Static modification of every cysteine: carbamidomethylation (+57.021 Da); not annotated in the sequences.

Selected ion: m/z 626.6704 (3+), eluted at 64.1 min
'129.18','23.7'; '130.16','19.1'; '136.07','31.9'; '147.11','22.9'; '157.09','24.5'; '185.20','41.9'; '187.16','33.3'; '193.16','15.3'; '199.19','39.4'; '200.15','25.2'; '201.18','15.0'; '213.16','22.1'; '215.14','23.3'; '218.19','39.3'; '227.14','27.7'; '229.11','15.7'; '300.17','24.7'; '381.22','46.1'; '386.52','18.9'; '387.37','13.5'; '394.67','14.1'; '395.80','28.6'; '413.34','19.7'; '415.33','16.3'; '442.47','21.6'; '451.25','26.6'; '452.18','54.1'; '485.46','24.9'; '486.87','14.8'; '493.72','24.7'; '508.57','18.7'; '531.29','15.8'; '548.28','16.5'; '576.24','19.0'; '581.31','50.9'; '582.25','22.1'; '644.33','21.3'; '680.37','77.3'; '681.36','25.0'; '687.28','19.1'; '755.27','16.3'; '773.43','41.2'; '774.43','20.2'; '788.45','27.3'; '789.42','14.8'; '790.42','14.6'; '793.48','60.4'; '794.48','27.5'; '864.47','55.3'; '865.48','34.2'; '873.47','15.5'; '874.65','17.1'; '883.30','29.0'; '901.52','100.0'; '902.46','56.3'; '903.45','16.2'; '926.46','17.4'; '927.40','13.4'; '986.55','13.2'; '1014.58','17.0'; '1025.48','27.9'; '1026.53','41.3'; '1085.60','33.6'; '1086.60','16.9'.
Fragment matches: 147.11 y1+, 218.19 y2+, 381.22 y3+, 452.18 y4+, 581.31 y5+, 680.37 y6+, 793.48 y7+, 864.47 y8+, 215.14 b2+, 644.33 b6+, 773.43 b7+, 901.52 b8+, 451.25 b8++, 1014.58 b9+, 1085.60 b10+, 442.47 b8-H2O++, 187.16 a2+, 136.07 immonium Y, 582.25 y5+ isotope, 681.36 y6+ isotope, 774.43 b7+ isotope, 794.48 y7+ isotope, 865.48 y8+ isotope, 902.46 b8+ isotope, 1086.60 b10+ isotope
Candidate peptides:
1. LTGRTDEQLALVEAYAK (99%)
PTMs: none
Molecular formula: C82H136N22O28
Intensity explained: 54%
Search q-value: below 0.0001
Protein match: Aconitate hydratase A (acnA, A0QX20)
Residues: 328-344
Protein's organism: Mycolicibacterium smegmatis
Observed mass: 1876.989 Da

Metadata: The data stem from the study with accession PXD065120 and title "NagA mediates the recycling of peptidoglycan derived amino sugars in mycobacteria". Species: Mycolicibacterium smegmatis. Recorded for this sample: material: whole cells; medium: Middlebrook 7H9; time: mid-exponential phase (OD600 0.8); genotype: wild type. Digestion was done with trypsin. The instrument was Orbitrap Fusion. Fragment masses are of low resolution, good to about 0.5 m/z.